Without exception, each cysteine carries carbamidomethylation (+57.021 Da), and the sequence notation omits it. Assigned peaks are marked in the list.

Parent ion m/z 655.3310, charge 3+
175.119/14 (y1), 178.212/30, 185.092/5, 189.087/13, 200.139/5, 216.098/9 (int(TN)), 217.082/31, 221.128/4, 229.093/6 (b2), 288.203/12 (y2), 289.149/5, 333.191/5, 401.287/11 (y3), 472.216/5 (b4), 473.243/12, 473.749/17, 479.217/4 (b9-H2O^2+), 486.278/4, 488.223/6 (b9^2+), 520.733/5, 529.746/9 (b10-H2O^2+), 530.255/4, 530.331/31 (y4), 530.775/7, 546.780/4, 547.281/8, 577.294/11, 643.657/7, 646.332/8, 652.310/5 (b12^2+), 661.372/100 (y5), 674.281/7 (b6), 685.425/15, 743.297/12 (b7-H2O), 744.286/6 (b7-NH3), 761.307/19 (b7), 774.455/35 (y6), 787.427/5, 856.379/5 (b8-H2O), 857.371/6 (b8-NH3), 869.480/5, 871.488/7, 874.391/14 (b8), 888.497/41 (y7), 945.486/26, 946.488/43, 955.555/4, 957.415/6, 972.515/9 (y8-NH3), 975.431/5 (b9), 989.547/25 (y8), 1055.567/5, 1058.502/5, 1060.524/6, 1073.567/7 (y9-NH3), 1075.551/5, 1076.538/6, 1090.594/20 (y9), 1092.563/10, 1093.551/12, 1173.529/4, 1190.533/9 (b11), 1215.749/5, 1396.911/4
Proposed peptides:
1. NNKDSN[Deamidated]SLTTNIMEILR (0.95)
Monoisotopic mass: 1962.9681 Da | Mass error: +1.6 ppm | Bond coverage: 13 of 16 | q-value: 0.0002 | Measured neutral mass: 1962.971 Da

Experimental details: Species: Macaca mulatta. Experimental condition: material: depleted plasma; health: cortical injury of primary motor cortex; time: 14 days after injury (before second infusion). Protein digestion was performed with trypsin. How were the spectra acquired? On Orbitrap Fusion Lumos, using HCD.